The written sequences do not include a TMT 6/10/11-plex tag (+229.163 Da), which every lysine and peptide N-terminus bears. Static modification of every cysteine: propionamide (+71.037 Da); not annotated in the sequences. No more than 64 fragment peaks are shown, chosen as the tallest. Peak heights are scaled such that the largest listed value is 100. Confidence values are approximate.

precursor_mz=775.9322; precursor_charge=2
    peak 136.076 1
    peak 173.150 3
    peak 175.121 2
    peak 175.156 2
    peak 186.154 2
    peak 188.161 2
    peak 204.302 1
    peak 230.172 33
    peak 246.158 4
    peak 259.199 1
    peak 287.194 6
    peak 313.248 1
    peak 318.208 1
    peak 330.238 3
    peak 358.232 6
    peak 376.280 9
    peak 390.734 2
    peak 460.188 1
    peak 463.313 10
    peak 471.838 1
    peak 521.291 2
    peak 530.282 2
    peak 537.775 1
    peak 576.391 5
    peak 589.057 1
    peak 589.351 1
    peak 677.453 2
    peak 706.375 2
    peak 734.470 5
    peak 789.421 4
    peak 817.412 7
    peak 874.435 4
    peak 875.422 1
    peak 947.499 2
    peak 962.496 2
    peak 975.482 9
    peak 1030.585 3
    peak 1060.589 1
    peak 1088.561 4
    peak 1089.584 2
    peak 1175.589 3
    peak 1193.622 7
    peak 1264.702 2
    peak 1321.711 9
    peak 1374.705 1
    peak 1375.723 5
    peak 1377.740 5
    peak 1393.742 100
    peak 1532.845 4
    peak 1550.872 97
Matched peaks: 136.076 (Y immonium), 230.172 (intact tag), 259.199 (a1), 287.194 (b1), 330.238 (a2), 358.232 (b2), 376.280 (y1), 460.188 (internal-YD[Dehydrated]AQ), 463.313 (y2), 521.291 (b3), 576.391 (y3), 677.453 (y4), 734.470 (y5), 789.421 (a6), 817.412 (b6), 874.435 (b7), 975.482 (b8), 1030.585 (y8), 1088.561 (b9), 1175.589 (b10), 1264.702 (y10), 1550.872 (precursor)
What it could be:
1) GAYD[Dehydrated]AQGTLSK	good, 85%
PTMs: dehydration on D4 | Monoisotopic mass: 1549.8506 Da | Precursor error: -0.5 ppm | Explained intensity: 57% | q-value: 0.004 | Neutral mass: 1549.850 Da | Residues whose order the peaks leave open: D4-Q6

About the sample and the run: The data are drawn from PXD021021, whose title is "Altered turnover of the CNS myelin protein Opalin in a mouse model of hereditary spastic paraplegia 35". Sample: Mus musculus. Conditions of this sample: material: brain myelin; mixed conditions: wild type and FA2H knockout at 6, 13 and 17 months. The proteins underwent trypsin digestion. The instrument used was LTQ Orbitrap Velos. Fragments with a clear isotope pattern were recalculated as singly charged ions.